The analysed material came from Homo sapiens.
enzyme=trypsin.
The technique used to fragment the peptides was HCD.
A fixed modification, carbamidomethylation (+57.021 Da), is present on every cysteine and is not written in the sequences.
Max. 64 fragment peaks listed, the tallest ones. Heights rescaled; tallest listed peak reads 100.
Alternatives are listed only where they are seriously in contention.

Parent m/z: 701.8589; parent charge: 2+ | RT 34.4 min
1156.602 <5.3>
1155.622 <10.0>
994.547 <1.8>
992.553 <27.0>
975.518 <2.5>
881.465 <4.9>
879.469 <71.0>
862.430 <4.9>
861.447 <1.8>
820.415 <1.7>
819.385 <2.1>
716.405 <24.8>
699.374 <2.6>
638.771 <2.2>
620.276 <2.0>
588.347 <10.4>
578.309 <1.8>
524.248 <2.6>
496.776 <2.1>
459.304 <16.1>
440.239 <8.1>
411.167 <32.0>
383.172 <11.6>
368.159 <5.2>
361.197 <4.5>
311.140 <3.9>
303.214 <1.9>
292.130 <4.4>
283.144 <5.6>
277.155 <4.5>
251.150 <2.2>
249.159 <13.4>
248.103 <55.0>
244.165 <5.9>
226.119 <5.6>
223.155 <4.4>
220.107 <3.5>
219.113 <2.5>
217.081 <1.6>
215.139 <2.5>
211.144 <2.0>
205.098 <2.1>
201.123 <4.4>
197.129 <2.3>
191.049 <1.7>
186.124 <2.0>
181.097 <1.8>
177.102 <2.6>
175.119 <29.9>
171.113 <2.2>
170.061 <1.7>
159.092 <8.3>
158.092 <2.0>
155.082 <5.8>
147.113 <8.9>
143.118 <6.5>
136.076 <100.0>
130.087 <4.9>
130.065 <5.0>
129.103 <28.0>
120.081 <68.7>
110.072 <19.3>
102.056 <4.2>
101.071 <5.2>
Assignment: (carb)-GFYIYQEGVKR
Certainty: 99%
Formula: C65H95N17O18
Error: -0.6 ppm
Intensity explained: 75%
Protein match: Trifunctional enzyme subunit alpha, mitochondrial (HADHA, P40939)
Residues: 635-645
Observed mass: 1401.703 Da
Explained peaks:
175.119,y1
303.214,y2
459.304,y4
588.347,y5
716.405,y6
879.469,y7
440.239,y7²⁺
992.553,y8
496.776,y8²⁺
1155.622,y9
578.309,y9²⁺
248.103,b2
411.167,b3
524.248,b4
158.092,y1-NH3
699.374,y6-NH3
975.518,y8-NH3
220.107,a2
383.172,a3
249.159,internal YI-CO
277.155,internal YI
283.144,internal FY-CO
292.130,internal YQ
311.140,internal FY
101.071,Q immonium
102.056,E immonium
120.081,F immonium
136.076,Y immonium